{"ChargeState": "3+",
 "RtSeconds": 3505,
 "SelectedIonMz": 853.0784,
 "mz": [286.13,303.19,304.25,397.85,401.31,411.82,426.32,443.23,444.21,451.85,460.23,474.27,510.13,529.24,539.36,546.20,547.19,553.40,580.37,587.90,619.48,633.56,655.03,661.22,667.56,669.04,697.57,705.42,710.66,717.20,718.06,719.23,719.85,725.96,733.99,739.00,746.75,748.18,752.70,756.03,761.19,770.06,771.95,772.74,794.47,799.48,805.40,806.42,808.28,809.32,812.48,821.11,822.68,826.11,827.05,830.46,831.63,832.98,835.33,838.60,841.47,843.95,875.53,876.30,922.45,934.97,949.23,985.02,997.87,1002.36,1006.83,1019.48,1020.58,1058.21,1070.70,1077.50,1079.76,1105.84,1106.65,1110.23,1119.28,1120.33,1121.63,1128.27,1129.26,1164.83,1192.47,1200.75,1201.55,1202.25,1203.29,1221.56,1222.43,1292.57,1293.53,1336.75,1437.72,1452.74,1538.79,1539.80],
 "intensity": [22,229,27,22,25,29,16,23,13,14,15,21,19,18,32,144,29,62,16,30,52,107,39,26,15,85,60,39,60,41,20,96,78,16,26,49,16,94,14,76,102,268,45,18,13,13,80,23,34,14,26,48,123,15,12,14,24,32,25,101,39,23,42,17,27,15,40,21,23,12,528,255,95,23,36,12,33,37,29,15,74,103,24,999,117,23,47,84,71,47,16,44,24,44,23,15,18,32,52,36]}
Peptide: [TMT6plex]-GRPGPQPWC[Carbamidomethyl]ATTPNFDQDQR
Reliability: almost certain, 99%
Alternative assignments: none in contention
Mods: a TMT 6/10/11-plex tag on the N-terminus and carbamidomethylation on C9
Formula: C107[13C]4H166N33[15N]O34S
Theoretical neutral mass: 2556.2131 Da
Explained intensity: 63%
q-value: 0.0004
Organism: Homo sapiens
Precursor neutral mass: 2556.213 Da
Residues the ladder does not order: G1-R2, P3-Q6, P7-W8, Q19-R20
Peak labels: {"303.19": "y2 +QR", "546.20": "y4 +QD", "661.22": "y5 +D", "808.28": "y6 +F", "922.45": "y7 +N", "1019.48": "y8 +P", "1120.33": "y9 +T", "1221.56": "y10 +T", "1292.57": "y11 +A", "1452.74": "y12 +C[Carbamidomethyl]", "1058.21": "y18²⁺", "443.23": "b2 +[TMT6plex]-GR", "822.68": "b6", "633.56": "b9²⁺ +PWC[Carbamidomethyl]", "669.04": "b10²⁺ +A", "1437.72": "b11 +T", "719.23": "b11²⁺", "1538.79": "b12 +T", "770.06": "b12²⁺", "875.53": "b14²⁺ +PN", "949.23": "b15²⁺ +F", "1006.83": "b16²⁺ +D", "1070.70": "b17²⁺ +Q", "1128.27": "b18²⁺ +D", "286.13": "y2-NH3", "805.40": "b6-NH3", "761.19": "b12-H2O²⁺", "547.19": "y4+i", "806.42": "b6-NH3+i", "809.32": "y6+i", "1020.58": "y8+i", "1222.43": "y10+i", "1293.53": "y11+i", "1539.80": "b12+i"}

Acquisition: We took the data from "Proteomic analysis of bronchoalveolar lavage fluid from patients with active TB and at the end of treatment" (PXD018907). organism=Homo sapiens. Sample conditions: material: bronchoalveolar lavage fluid supernatant; mixed groups: active TB pretreatment and end of treatment in one TMT set; extract: albumin and IgG depleted, C18 StageTip fractionated peptides; fraction: fraction 5. Protease used: trypsin. The peptide ions were fragmented by CID; the mass spectrometer was Orbitrap Fusion Lumos. Fragment tolerance: 0.5 m/z.